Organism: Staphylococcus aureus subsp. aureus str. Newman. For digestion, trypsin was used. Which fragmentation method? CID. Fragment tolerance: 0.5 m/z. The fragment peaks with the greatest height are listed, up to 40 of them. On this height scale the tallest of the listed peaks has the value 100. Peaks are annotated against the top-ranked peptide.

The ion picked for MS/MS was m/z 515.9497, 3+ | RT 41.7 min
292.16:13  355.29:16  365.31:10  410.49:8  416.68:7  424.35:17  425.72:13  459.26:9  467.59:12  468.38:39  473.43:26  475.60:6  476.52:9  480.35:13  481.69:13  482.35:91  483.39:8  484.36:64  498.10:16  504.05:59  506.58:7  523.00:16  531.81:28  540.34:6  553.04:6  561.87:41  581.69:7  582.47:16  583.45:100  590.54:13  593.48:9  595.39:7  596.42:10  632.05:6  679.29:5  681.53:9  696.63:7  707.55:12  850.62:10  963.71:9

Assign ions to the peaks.
y_3+ +AVR[Label:13C(6)15N(4)] = 355.29, y_4+ +E = 484.36, y_5+ +V = 583.45, y_5++ = 292.16, y_6+ +I = 696.63, y_11++ = 561.87, b_4+ = 424.35, b_7+ +PGT = 679.29, b_10+ +GNI = 963.71, b_10++ = 482.35, b_11++ +V = 531.81, b_12++ +E = 596.42, b_13++ +A = 632.05, b_14++ +V = 681.53, y_11-H2O++ = 553.04, b_10-H2O++ = 473.43, b_11-H2O++ = 523.00, b_9+ or y_8-NH3+ = 850.62

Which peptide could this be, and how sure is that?
* TK[Label:13C(6)15N(2)]GEPGTGNIVEAVR[Label:13C(6)15N(4)], probability 0.99